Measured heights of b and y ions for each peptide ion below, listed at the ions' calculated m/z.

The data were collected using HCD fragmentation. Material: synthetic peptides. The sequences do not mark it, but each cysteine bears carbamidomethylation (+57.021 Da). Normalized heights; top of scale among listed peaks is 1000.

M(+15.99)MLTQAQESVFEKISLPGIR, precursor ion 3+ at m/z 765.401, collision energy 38
1) moz = 175.1190 int = 328 label = y1
2) moz = 279.0832 int = 901 label = b2
3) moz = 345.2245 int = 50 label = y3
4) moz = 392.1672 int = 331 label = b3
5) moz = 442.2773 int = 816 label = y4
6) moz = 493.2149 int = 71 label = b4
7) moz = 555.3613 int = 243 label = y5
8) moz = 580.3453 int = 76 label = y10^2
9) moz = 621.2735 int = 59 label = b5
10) moz = 642.3933 int = 1000 label = y6
11) moz = 692.3106 int = 63 label = b6
12) moz = 737.9169 int = 82 label = y13^2
13) moz = 755.4774 int = 720 label = y7
14) moz = 837.4647 int = 121 label = y15^2
15) moz = 883.5724 int = 564 label = y8
16) moz = 901.4940 int = 72 label = y16^2
17) moz = 952.0178 int = 121 label = y17^2
18) moz = 1012.6149 int = 412 label = y9
19) moz = 1159.6833 int = 706 label = y10
20) moz = 1258.7518 int = 186 label = y11
21) moz = 1345.7838 int = 322 label = y12
22) moz = 1474.8264 int = 220 label = y13
23) moz = 1602.8850 int = 112 label = y14
24) moz = 1673.9221 int = 84 label = y15

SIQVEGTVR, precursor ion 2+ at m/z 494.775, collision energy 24
1) moz = 175.1190 int = 74 label = y1
2) moz = 201.1234 int = 607 label = b2
3) moz = 274.1874 int = 67 label = y2
4) moz = 281.1532 int = 51 label = y5^2
5) moz = 329.1819 int = 586 label = b3
6) moz = 330.6874 int = 6 label = y6^2
7) moz = 375.2350 int = 48 label = y3
8) moz = 394.7167 int = 721 label = y7^2
9) moz = 428.2504 int = 137 label = b4
10) moz = 432.2565 int = 486 label = y4
11) moz = 451.2587 int = 54 label = y8^2
12) moz = 557.2930 int = 38 label = b5
13) moz = 561.2991 int = 699 label = y5
14) moz = 614.3144 int = 4 label = b6
15) moz = 660.3675 int = 898 label = y6
16) moz = 715.3621 int = 2 label = b7
17) moz = 788.4261 int = 1000 label = y7

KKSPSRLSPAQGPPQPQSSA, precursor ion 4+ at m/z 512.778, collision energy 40
1) moz = 129.1022 int = 388 label = b2^2
2) moz = 177.0870 int = 338 label = y2
3) moz = 257.1972 int = 92 label = b2
4) moz = 264.1190 int = 62 label = y3
5) moz = 295.5153 int = 24 label = b8^3
6) moz = 327.8662 int = 57 label = b9^3
7) moz = 344.2292 int = 42 label = b3
8) moz = 351.5452 int = 43 label = b10^3
9) moz = 392.1776 int = 16 label = y4
10) moz = 394.2314 int = 48 label = b11^3
11) moz = 399.2532 int = 9 label = b7^2
12) moz = 413.2386 int = 135 label = b12^3
13) moz = 442.7693 int = 135 label = b8^2
14) moz = 445.5895 int = 54 label = b13^3
15) moz = 477.9404 int = 32 label = b14^3
16) moz = 489.2303 int = 236 label = y5
17) moz = 491.2956 int = 15 label = b9^2
18) moz = 520.6266 int = 11 label = b15^3
19) moz = 526.8142 int = 568 label = b10^2
20) moz = 528.3140 int = 8 label = b5
21) moz = 590.8435 int = 152 label = b11^2
22) moz = 619.3542 int = 1000 label = b12^2
23) moz = 667.8806 int = 155 label = b13^2
24) moz = 714.3417 int = 30 label = y7
25) moz = 716.4070 int = 78 label = b14^2
26) moz = 780.4363 int = 220 label = b15^2
27) moz = 811.3945 int = 33 label = y8
28) moz = 884.5312 int = 18 label = b8
29) moz = 1052.6211 int = 26 label = b10
30) moz = 1180.6797 int = 22 label = b11
31) moz = 1237.7012 int = 29 label = b12

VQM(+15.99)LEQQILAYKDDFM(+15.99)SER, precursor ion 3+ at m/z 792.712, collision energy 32
1) moz = 175.1190 int = 402 label = y1
2) moz = 228.1343 int = 914 label = b2
3) moz = 375.1697 int = 164 label = b3
4) moz = 391.1936 int = 195 label = y3
5) moz = 522.2267 int = 106 label = y8^2
6) moz = 603.7584 int = 178 label = y9^2
7) moz = 617.2963 int = 111 label = b5
8) moz = 639.2770 int = 174 label = y10^2
9) moz = 685.2974 int = 277 label = y5
10) moz = 695.8190 int = 133 label = y11^2
11) moz = 752.3610 int = 205 label = y12^2
12) moz = 800.3243 int = 151 label = y6
13) moz = 816.3903 int = 218 label = y13^2
14) moz = 873.4135 int = 83 label = b7
15) moz = 880.4196 int = 299 label = y14^2
16) moz = 915.3513 int = 305 label = y7
17) moz = 944.9409 int = 365 label = y15^2
18) moz = 1001.4830 int = 1000 label = y16^2
19) moz = 1075.0006 int = 300 label = y17^2
20) moz = 1206.5095 int = 312 label = y9
21) moz = 1277.5466 int = 422 label = y10
22) moz = 1390.6307 int = 240 label = y11
23) moz = 1503.7148 int = 95 label = y12

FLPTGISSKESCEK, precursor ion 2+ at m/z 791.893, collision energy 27
1) moz = 147.1128 int = 25 label = y1
2) moz = 261.1598 int = 34 label = b2
3) moz = 516.2817 int = 6 label = b5
4) moz = 523.2181 int = 8 label = y4
5) moz = 562.7662 int = 19 label = y10^2
6) moz = 613.2901 int = 10 label = y11^2
7) moz = 629.3657 int = 8 label = b6
8) moz = 652.2607 int = 10 label = y5
9) moz = 661.8165 int = 1000 label = y12^2
10) moz = 718.3585 int = 36 label = y13^2
11) moz = 780.3557 int = 8 label = y6
12) moz = 867.3876 int = 28 label = y7
13) moz = 954.4197 int = 71 label = y8
14) moz = 1067.5038 int = 7 label = y9
15) moz = 1124.5253 int = 36 label = y10
16) moz = 1225.5729 int = 23 label = y11
17) moz = 1322.6256 int = 96 label = y12

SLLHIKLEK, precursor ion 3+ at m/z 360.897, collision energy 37
1) moz = 147.1128 int = 945 label = y1
2) moz = 201.1234 int = 248 label = b2
3) moz = 276.1554 int = 555 label = y2
4) moz = 384.2423 int = 921 label = y6^2
5) moz = 389.2395 int = 1000 label = y3
6) moz = 440.7844 int = 77 label = y7^2
7) moz = 451.2664 int = 56 label = b4
8) moz = 517.3344 int = 640 label = y4
9) moz = 564.3504 int = 12 label = b5
10) moz = 630.4185 int = 557 label = y5
11) moz = 767.4774 int = 132 label = y6
12) moz = 880.5615 int = 8 label = y7